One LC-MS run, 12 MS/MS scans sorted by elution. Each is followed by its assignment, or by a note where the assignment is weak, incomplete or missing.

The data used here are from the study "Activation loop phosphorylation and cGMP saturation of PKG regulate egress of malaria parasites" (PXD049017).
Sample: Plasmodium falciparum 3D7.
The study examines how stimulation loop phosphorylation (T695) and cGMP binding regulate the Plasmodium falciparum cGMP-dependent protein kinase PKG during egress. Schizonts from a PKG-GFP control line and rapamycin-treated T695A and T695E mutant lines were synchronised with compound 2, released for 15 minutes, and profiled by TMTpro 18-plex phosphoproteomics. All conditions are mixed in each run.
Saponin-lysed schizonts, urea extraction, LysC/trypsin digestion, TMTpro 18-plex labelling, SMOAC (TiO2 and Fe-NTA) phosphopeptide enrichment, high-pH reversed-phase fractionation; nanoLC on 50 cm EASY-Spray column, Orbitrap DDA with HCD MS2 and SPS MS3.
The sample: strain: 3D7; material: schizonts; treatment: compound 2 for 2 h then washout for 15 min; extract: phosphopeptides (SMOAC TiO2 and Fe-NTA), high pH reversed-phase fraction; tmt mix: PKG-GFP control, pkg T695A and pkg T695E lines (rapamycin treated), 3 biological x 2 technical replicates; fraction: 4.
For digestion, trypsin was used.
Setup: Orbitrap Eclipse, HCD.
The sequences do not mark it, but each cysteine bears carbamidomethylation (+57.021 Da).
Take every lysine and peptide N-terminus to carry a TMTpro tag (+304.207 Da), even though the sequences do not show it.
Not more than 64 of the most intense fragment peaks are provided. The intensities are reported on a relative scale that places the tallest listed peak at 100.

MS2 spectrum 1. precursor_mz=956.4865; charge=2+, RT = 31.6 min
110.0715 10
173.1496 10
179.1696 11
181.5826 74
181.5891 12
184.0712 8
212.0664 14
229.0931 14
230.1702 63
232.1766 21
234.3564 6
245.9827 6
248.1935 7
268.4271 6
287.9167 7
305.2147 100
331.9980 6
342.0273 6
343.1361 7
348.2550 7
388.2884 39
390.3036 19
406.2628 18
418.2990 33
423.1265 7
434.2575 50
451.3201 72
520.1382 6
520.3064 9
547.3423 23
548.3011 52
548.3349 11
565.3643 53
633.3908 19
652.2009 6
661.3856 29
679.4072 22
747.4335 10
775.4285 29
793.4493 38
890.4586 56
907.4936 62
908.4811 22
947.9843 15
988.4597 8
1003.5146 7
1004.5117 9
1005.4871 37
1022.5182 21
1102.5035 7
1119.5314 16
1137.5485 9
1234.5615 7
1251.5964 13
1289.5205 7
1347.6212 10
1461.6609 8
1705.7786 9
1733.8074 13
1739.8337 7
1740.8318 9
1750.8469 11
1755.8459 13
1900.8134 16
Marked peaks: [(451.3201, "y1 +K"), (565.3643, "y2 +N"), (679.4072, "y3 +N"), (793.4493, "y4 +N"), (907.4936, "y5 +N"), (1022.5182, "y6 +N[Deamidated]"), (1137.5485, "y7 +D"), (1251.5964, "y8 +N"), (434.2575, "b1 +E"), (548.3011, "b2 +N"), (661.3856, "b3 +I"), (775.4285, "b4 +N"), (890.4586, "b5 +D"), (1005.4871, "b6 +N[Deamidated]"), (1119.5314, "b7 +N"), (1347.6212, "b9 +NN"), (1461.6609, "b10 +N"), (548.3349, "y2-NH3"), (1234.5615, "y8-NH3"), (988.4597, "b6-NH3"), (1102.5035, "b7-NH3"), (406.2628, "a1"), (520.3064, "a2"), (633.3908, "a3"), (747.4335, "a4"), (947.9843, "precursor-NH3++"), (229.0931, "internal NN"), (343.1361, "internal NNN"), (305.2147, "intact tag")]
Plausible peptides:
  ENINDN[Deamidated]NNNNK (90%)
  ENINDNN[Deamidated]NNNK (10%)
Too few site-determining ions to place the modification firmly.

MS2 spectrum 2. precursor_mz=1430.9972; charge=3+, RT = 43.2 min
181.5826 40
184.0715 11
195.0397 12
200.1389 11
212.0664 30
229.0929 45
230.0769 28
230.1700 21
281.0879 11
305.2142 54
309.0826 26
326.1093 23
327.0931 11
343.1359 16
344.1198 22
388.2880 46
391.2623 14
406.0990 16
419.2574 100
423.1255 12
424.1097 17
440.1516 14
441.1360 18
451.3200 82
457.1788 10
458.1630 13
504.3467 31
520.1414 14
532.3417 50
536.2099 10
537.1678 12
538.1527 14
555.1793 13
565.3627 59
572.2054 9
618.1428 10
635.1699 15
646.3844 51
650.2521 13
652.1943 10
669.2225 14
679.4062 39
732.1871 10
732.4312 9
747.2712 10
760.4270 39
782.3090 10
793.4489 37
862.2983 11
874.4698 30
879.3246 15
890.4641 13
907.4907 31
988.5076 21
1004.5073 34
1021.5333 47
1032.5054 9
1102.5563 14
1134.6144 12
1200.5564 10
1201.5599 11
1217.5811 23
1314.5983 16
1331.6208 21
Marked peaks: [(451.3200, "y1 +K"), (565.3627, "y2 +N"), (679.4062, "y3 +N"), (793.4489, "y4 +N"), (907.4907, "y5 +N"), (1021.5333, "y6 +N"), (1134.6144, "y7 +I"), (419.2574, "b1 +N"), (532.3417, "b2 +I"), (646.3844, "b3 +N"), (760.4270, "b4 +N"), (874.4698, "b5 +N"), (988.5076, "b6 +N"), (1102.5563, "b7 +N"), (1217.5811, "b8 +D"), (1331.6208, "b9 +N"), (890.4641, "y5-NH3"), (1004.5073, "y6-NH3"), (1200.5564, "b8-NH3"), (1314.5983, "b9-NH3"), (391.2623, "a1"), (504.3467, "a2"), (732.4312, "a4"), (229.0929, "internal NN"), (230.0769, "internal ND"), (343.1359, "internal NNN"), (344.1198, "internal NND"), (457.1788, "internal NNNN"), (458.1630, "internal NNND"), (305.2142, "intact tag"), (1201.5599, "b8-NH3 isotope")]
Plausible peptides:
  NINNNNNDNINNNNNDNINNNNNDNINNNNNK via the M+1 peak (60%)

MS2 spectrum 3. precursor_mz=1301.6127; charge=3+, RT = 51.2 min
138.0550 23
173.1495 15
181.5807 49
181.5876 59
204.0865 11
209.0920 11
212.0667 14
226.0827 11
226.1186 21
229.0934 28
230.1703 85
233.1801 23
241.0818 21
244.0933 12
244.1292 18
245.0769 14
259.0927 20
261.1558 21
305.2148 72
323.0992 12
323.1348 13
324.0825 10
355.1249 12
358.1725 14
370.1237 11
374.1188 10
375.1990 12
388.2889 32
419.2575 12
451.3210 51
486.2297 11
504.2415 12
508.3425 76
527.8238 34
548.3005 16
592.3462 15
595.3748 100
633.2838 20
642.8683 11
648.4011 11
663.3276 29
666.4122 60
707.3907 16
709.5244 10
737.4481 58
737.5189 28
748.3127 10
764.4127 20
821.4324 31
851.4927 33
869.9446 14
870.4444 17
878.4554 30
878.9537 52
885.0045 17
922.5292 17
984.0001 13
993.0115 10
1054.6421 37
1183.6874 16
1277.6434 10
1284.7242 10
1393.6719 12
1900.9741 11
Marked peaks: [(451.3210, "y1 +K"), (508.3425, "y2 +G"), (595.3748, "y3 +S"), (666.4122, "y4 +A"), (737.4481, "y5 +A"), (851.4927, "y6 +N"), (922.5292, "y7 +A"), (737.5189, "b1 +K"), (1054.6421, "b4 +TTD"), (527.8238, "b4++"), (1183.6874, "b5 +E"), (592.3462, "b5++"), (1284.7242, "b6 +T"), (642.8683, "b6++"), (707.3907, "b7++ +E"), (764.4127, "b8++ +N"), (821.4324, "b9++ +N"), (878.4554, "b10++ +N"), (648.4011, "y4-H2O"), (1277.6434, "y11-H3PO4"), (869.9446, "b10-NH3++"), (984.0001, "b12-NH3++"), (709.5244, "a1"), (226.0827, "internal EN-H2O"), (229.0934, "internal NN"), (244.0933, "internal EN"), (245.0769, "internal DE"), (305.2148, "intact tag"), (870.4444, "b10-NH3++ isotope"), (878.9537, "b10++ isotope")]
Plausible peptides:
  KTTDETENNNVENNEAN[Deamidated]GDS[Phospho]NANAASGK via the M+1 peak (35%)
  KTTDETENNN[Deamidated]VENNEANGDS[Phospho]NANAASGK via the M+1 peak (30%)
  KTTDETENNNVENNEANGDS[Phospho]NANAASGK via the M+2 peak (10%)
  KTTDETENNNVENN[Deamidated]EANGDS[Phospho]NANAASGK via the M+1 peak (10%)
The extra dalton could be deamidation or an isotope peak.

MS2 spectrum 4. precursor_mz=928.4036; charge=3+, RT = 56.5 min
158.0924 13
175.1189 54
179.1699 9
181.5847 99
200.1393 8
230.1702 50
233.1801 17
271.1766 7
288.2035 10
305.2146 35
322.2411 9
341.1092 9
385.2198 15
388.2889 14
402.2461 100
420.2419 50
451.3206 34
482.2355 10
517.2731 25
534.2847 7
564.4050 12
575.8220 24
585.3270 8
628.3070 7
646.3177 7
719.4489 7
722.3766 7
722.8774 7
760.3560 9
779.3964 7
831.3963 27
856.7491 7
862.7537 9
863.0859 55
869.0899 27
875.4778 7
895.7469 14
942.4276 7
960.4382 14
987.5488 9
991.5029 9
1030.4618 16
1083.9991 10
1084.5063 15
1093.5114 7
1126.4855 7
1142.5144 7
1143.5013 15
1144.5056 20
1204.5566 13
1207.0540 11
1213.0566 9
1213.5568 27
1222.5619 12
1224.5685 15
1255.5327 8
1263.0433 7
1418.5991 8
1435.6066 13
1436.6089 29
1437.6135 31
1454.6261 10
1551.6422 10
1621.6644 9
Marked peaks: [(175.1189, "y1 +R"), (288.2035, "y2 +I"), (402.2461, "y3 +N"), (517.2731, "y4 +D"), (646.3177, "y5 +E"), (760.3560, "y6 +N"), (831.3963, "y7 +A"), (960.4382, "y8 +E"), (420.2419, "b1 +D"), (534.2847, "b2 +N"), (158.0924, "y1-NH3"), (271.1766, "y2-NH3"), (385.2198, "y3-NH3"), (628.3070, "y5-H2O"), (942.4276, "y8-H2O"), (1143.5013, "y10-H3PO4"), (1435.6066, "y12-H3PO4"), (575.8220, "b5-H3PO4++"), (305.2146, "intact tag"), (1144.5056, "y10-H3PO4 isotope"), (1436.6089, "y12-H3PO4 isotope"), (1437.6135, "y12-H3PO4 2nd isotope")]
Plausible peptides:
  DNKS[Phospho]DYENS[Phospho]EANEDNIR via the M+2 peak (98%)

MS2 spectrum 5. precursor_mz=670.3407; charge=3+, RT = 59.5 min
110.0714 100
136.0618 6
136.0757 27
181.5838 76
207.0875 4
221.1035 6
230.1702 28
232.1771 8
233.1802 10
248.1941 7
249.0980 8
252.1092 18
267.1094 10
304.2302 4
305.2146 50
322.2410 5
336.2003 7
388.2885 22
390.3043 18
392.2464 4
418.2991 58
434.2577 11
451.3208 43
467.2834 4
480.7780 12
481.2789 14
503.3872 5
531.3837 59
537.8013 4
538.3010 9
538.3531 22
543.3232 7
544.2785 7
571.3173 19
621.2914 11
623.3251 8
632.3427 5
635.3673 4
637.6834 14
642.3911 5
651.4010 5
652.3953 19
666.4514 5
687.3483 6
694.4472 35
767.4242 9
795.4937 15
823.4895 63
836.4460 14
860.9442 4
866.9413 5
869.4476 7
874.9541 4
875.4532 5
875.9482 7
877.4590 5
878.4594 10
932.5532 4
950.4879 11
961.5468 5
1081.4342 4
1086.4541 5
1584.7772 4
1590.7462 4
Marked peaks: [(451.3208, "y1 +K"), (538.3531, "y2 +S"), (652.3953, "y3 +N"), (767.4242, "y4 +D"), (418.2991, "b1 +L"), (531.3837, "b2 +I"), (694.4472, "b3 +Y"), (823.4895, "b4 +E"), (480.7780, "b5++ +H"), (537.8013, "b6++ +N"), (635.3673, "y3-NH3"), (836.4460, "y5-H3PO4"), (950.4879, "y6-H3PO4"), (544.2785, "y7-H3PO4++"), (390.3043, "a1"), (503.3872, "a2"), (666.4514, "a3"), (795.4937, "a4"), (249.0980, "internal EH-H2O"), (252.1092, "internal HN"), (267.1094, "internal EH"), (110.0714, "Imm-H"), (136.0757, "Imm-Y"), (305.2146, "intact tag"), (481.2789, "b5++ isotope"), (538.3010, "b6++ isotope")]
Plausible peptides:
  LIYEHNS[Phospho]DNSK via the M+1 peak (99%)

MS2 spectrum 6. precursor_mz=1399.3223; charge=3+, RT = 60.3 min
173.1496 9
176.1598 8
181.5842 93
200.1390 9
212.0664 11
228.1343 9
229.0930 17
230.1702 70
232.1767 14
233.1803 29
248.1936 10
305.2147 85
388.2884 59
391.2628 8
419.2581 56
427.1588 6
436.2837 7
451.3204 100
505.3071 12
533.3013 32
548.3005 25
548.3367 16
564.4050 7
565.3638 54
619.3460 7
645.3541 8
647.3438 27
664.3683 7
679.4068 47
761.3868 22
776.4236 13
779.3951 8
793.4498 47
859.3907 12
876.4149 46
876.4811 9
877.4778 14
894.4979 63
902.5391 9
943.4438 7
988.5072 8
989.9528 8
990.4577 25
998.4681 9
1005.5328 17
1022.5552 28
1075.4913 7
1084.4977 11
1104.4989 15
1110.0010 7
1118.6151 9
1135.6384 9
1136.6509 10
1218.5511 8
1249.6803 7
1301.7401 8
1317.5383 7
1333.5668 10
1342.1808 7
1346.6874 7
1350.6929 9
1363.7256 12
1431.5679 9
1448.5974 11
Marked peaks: [(451.3204, "y1 +K"), (565.3638, "y2 +N"), (679.4068, "y3 +N"), (793.4498, "y4 +N"), (894.4979, "y5 +T"), (1022.5552, "y6 +Q"), (1135.6384, "y7 +L"), (1249.6803, "y8 +N"), (1363.7256, "y9 +N"), (419.2581, "b1 +N"), (533.3013, "b2 +N"), (647.3438, "b3 +N"), (761.3868, "b4 +N"), (876.4149, "b5 +D"), (990.4577, "b6 +N"), (1104.4989, "b7 +N"), (1218.5511, "b8 +N"), (1333.5668, "b9 +D"), (1448.5974, "b10 +D"), (998.4681, "b12++ +KD"), (548.3367, "y2-NH3"), (776.4236, "y4-NH3"), (876.4811, "y5-H2O"), (877.4778, "y5-NH3"), (1005.5328, "y6-NH3"), (1118.6151, "y7-NH3"), (859.3907, "b5-NH3"), (1431.5679, "b10-NH3"), (989.9528, "b12-NH3++"), (1075.4913, "b14-NH3++"), (391.2628, "a1"), (505.3071, "a2"), (619.3460, "a3"), (200.1390, "internal NL-CO"), (228.1343, "internal NL"), (229.0930, "internal NN"), (305.2147, "intact tag"), (1136.6509, "y7 isotope")]
Plausible peptides:
  NNNNDNNNDDKDGNS[Phospho]EANLANNLQTNNNK via the M+1 peak (85%)
  NNNNDNNNDDKDGN[Deamidated]S[Phospho]EANLANNLQTNNNK (10%)
The extra dalton could be deamidation or an isotope peak.

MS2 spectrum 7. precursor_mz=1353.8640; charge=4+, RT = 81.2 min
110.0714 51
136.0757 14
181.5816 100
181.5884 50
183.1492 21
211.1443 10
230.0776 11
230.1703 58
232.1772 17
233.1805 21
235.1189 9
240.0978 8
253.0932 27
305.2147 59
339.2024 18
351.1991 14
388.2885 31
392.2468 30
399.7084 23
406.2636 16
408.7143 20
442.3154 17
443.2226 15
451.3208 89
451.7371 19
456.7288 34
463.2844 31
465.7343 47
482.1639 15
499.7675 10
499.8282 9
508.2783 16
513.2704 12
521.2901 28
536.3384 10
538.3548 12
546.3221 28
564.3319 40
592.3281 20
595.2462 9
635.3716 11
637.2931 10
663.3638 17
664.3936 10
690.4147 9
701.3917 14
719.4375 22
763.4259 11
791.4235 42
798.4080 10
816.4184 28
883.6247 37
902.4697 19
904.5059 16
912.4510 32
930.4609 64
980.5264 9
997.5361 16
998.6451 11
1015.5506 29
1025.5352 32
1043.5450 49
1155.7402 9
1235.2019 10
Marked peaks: [(451.3208, "y1 +K"), (883.6247, "y2 +K"), (442.3154, "y2++"), (998.6451, "y3 +D"), (499.8282, "y3++"), (664.3936, "y6++ +DVD"), (392.2468, "b1 +S"), (463.2844, "b2 +A"), (564.3319, "b3 +T"), (701.3917, "b4 +H"), (351.1991, "b4++"), (816.4184, "b5 +D"), (408.7143, "b5++"), (930.4609, "b6 +N"), (465.7343, "b6++"), (1043.5450, "b7 +I"), (546.3221, "b3-H2O"), (798.4080, "b5-H2O"), (399.7084, "b5-H2O++"), (912.4510, "b6-H2O"), (456.7288, "b6-H2O++"), (1025.5352, "b7-H2O"), (513.2704, "b7-H2O++"), (536.3384, "a3"), (902.4697, "a6"), (1015.5506, "a7"), (183.1492, "internal IP-CO"), (211.1443, "internal IP"), (230.0776, "internal DN"), (253.0932, "internal HD"), (339.2024, "internal PIQ"), (482.1639, "internal HDND"), (663.3638, "internal DDK"), (110.0714, "Imm-H"), (136.0757, "Imm-Y"), (305.2147, "intact tag")]
Plausible peptides:
  SATHDNIPIQS[Phospho]NDQENYDIDDDIHDNDINDM[Oxidation]DDVDDKK via the M+2 peak (65%)
  SATHDNIPIQS[Phospho]N[Deamidated]DQENYDIDDDIHDNDINDM[Oxidation]DDVDDKK via the M+1 peak (5%)
  SATHDNIPIQS[Phospho]NDQEN[Deamidated]YDIDDDIHDNDINDM[Oxidation]DDVDDKK via the M+1 peak (5%)
  SATHDNIPIQS[Phospho]NDQENYDIDDDIHDN[Deamidated]DINDM[Oxidation]DDVDDKK via the M+1 peak (5%)
The extra dalton could be deamidation or an isotope peak.

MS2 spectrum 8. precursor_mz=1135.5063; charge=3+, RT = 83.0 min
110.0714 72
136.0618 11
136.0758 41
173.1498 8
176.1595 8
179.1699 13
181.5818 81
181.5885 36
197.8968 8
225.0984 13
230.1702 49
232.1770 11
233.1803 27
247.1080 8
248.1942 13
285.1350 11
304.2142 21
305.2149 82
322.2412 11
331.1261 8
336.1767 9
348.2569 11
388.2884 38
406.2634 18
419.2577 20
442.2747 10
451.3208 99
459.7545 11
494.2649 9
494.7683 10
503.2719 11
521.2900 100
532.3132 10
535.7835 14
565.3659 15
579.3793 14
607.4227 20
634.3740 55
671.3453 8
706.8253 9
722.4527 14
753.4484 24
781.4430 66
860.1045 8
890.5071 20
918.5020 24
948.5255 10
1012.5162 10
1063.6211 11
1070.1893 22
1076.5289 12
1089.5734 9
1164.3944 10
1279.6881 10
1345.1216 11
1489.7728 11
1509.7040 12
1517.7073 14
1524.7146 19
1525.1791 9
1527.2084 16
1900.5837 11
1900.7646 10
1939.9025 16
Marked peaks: [(451.3208, "y1 +K"), (607.4227, "y2 +R"), (304.2142, "y2++"), (722.4527, "y3 +D"), (1063.6211, "y6 +VQN"), (532.3132, "y6++"), (1279.6881, "y8 +SE"), (406.2634, "b1 +T"), (521.2900, "b2 +D"), (634.3740, "b3 +L"), (781.4430, "b4 +F"), (918.5020, "b5 +H"), (459.7545, "b5++"), (494.2649, "b6-H3PO4++"), (753.4484, "a4"), (890.5071, "a5"), (285.1350, "internal FH"), (331.1261, "internal NSE"), (110.0714, "Imm-H"), (136.0758, "Imm-Y"), (305.2149, "intact tag"), (494.7683, "b6-H3PO4++ isotope")]
Plausible peptides:
  TDLFHS[Phospho]TYS[Phospho]SDEYNSEVQNDRK via the M+1 peak (25%)
  TDLFHS[Phospho]TYSS[Phospho]DEYNSEVQNDRK via the M+1 peak (25%)
  TDLFHS[Phospho]T[Phospho]YSSDEYNSEVQNDRK via the M+1 peak (15%)
  TDLFHS[Phospho]TYSSDEY[Phospho]NSEVQNDRK via the M+1 peak (10%)
Too few site-determining ions to place the modification firmly.

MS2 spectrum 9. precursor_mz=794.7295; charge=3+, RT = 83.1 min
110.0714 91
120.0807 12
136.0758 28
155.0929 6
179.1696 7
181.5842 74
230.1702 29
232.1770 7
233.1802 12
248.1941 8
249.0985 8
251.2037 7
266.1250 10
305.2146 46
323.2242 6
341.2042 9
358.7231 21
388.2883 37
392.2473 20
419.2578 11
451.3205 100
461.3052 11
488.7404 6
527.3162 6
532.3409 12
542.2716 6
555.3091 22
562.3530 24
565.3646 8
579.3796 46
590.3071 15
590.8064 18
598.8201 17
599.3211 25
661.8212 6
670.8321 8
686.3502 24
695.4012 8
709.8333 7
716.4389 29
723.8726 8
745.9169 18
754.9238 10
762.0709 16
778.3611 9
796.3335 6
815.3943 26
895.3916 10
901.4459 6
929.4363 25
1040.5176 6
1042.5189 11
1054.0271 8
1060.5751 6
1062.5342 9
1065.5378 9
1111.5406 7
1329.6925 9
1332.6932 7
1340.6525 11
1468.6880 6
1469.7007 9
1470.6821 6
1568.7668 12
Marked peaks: [(451.3205, "y1 +K"), (579.3796, "y2 +Q"), (716.4389, "y3 +H"), (358.7231, "y3++"), (392.2473, "b1 +S"), (555.3091, "b2 +Y"), (686.3502, "b3 +M"), (815.3943, "b4 +E"), (929.4363, "b5 +N"), (1042.5189, "b6 +I"), (562.3530, "y2-NH3"), (661.8212, "y8-NH3++"), (1111.5406, "b7-H3PO4"), (1468.6880, "b10-H3PO4"), (527.3162, "a2"), (901.4459, "a5"), (266.1250, "internal HQ"), (110.0714, "Imm-H"), (136.0758, "Imm-Y"), (305.2146, "intact tag"), (1469.7007, "b10-H3PO4 isotope")]
Plausible peptides:
  SYMENIS[Phospho]IDEVHQK via the M+1 peak (99%)

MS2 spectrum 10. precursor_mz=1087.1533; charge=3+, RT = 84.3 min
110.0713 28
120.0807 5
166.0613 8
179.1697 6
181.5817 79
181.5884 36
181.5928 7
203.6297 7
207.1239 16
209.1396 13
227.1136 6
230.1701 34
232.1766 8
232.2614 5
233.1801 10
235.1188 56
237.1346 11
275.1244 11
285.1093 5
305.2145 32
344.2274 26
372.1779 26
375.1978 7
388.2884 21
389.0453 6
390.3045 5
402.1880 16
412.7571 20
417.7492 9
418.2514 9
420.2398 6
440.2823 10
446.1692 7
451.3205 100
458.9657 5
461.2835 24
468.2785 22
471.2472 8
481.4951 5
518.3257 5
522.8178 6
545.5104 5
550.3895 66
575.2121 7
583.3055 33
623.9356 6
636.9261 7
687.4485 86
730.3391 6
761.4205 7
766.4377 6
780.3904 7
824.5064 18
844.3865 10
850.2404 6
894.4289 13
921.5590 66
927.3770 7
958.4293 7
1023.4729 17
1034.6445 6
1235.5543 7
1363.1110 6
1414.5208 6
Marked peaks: [(451.3205, "y1 +K"), (550.3895, "y2 +V"), (687.4485, "y3 +H"), (344.2274, "y3++"), (824.5064, "y4 +H"), (412.7571, "y4++"), (921.5590, "y5 +P"), (461.2835, "y5++"), (1034.6445, "y6 +I"), (468.2785, "b1 +Y"), (583.3055, "b2 +D"), (730.3391, "b3 +M[Oxidation]"), (844.3865, "b4 +N"), (958.4293, "b5 +N"), (780.3904, "b4-CH4SO"), (894.4289, "b5-CH4SO"), (1023.4729, "b6-CH4SO"), (440.2823, "a1"), (207.1239, "internal PH-CO"), (209.1396, "internal HV-CO"), (235.1188, "internal PH"), (237.1346, "internal HV"), (275.1244, "internal HH"), (372.1779, "internal PHH"), (471.2472, "internal PHHV"), (110.0713, "Imm-H"), (120.0807, "Imm-F"), (305.2145, "intact tag")]
Plausible peptides:
  YDM[Oxidation]NNEFS[Phospho]NDENS[Phospho]ALIPHHVK via the M+1 peak (85%)
  YDM[Oxidation]NNEFS[Phospho]NDEN[Deamidated]S[Phospho]ALIPHHVK (10%)
The extra dalton could be deamidation or an isotope peak.

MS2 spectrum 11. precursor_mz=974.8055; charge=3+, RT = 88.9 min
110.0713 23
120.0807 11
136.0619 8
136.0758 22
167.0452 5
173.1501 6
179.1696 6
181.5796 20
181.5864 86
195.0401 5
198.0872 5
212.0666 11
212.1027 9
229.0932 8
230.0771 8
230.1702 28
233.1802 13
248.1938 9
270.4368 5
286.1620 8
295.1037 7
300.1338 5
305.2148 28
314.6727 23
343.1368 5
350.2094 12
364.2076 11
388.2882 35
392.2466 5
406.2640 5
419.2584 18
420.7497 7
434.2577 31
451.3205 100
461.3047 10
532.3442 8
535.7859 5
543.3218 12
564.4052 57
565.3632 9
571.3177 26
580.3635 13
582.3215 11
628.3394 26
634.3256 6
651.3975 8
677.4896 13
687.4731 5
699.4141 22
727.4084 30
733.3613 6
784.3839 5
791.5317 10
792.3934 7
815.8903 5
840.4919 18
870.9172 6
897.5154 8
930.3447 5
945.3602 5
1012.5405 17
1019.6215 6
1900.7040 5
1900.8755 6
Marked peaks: [(451.3205, "y1 +K"), (564.4052, "y2 +I"), (677.4896, "y3 +L"), (791.5317, "y4 +N"), (1019.6215, "y6 +NN"), (434.2577, "b1 +E"), (571.3177, "b2 +H"), (286.1620, "b2++"), (628.3394, "b3 +G"), (314.6727, "b3++"), (727.4084, "b4 +V"), (364.2076, "b4++"), (840.4919, "b5 +L"), (420.7497, "b5++"), (897.5154, "b6 +G"), (1012.5405, "b7 +N[Deamidated]"), (406.2640, "a1"), (543.3218, "a2"), (699.4141, "a4"), (229.0932, "internal NN"), (230.0771, "internal GN[Deamidated]G"), (343.1368, "internal NNN"), (110.0713, "Imm-H"), (120.0807, "Imm-F"), (305.2148, "intact tag")]
Plausible peptides:
  EHGVLGN[Deamidated]GM[Oxidation]NES[Phospho]FENNNLIK via the M+1 peak (90%)

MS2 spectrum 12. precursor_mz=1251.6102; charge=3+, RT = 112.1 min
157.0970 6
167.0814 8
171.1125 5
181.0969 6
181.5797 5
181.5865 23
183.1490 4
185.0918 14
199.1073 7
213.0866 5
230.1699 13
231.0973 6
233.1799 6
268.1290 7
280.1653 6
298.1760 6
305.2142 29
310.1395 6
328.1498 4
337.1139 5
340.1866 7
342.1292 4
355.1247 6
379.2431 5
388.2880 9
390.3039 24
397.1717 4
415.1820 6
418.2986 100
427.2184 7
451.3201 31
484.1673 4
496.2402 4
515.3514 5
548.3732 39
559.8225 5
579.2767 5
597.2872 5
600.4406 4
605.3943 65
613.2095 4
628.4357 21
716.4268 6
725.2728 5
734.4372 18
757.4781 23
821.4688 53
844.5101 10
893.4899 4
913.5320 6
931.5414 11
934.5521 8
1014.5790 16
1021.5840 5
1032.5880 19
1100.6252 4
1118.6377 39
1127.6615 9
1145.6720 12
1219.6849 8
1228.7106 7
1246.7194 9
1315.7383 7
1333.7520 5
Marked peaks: [(451.3201, "y1 +K"), (548.3732, "y2 +P"), (605.3943, "y3 +G"), (734.4372, "y4 +E"), (821.4688, "y5 +S"), (934.5521, "y6 +I"), (1021.5840, "y7 +S"), (1118.6377, "y8 +P"), (559.8225, "y8++"), (1219.6849, "y9 +T"), (418.2986, "b1 +L"), (515.3514, "b2 +P"), (628.4357, "b3 +L"), (757.4781, "b4 +E"), (844.5101, "b5 +S"), (931.5414, "b6 +S"), (1032.5880, "b7 +T"), (1145.6720, "b8 +I"), (1246.7194, "b9 +T"), (1333.7520, "b10 +S"), (716.4268, "y4-H2O"), (1100.6252, "y8-H2O"), (913.5320, "b6-H2O"), (1014.5790, "b7-H2O"), (1127.6615, "b8-H2O"), (1228.7106, "b9-H2O"), (1315.7383, "b10-H2O"), (390.3039, "a1"), (600.4406, "a3"), (157.0970, "internal SP-CO"), (167.0814, "internal SP-H2O"), (171.1125, "internal PT-CO"), (181.0969, "internal PT-H2O"), (185.0918, "internal SP"), (199.1073, "internal PT"), (213.0866, "internal TE-H2O"), (231.0973, "internal TE"), (280.1653, "internal PSI-H2O"), (298.1760, "internal PSI"), (310.1395, "internal PTE-H2O"), (328.1498, "internal PTE"), (340.1866, "internal PLE"), (415.1820, "internal SPTE"), (427.2184, "internal PLES"), (305.2142, "intact tag")]
Plausible peptides:
  LPLESSTITSPTES[Phospho]GSSDTEETPSISEGPK via the M+1 peak (20%)
  LPLESSTITSPTESGS[Phospho]SDTEETPSISEGPK via the M+1 peak (20%)
  LPLESSTITSPTESGSS[Phospho]DTEETPSISEGPK via the M+1 peak (20%)
  LPLESSTITSPT[Phospho]ESGSSDTEETPSISEGPK via the M+1 peak (10%)
Too few site-determining ions to place the modification firmly.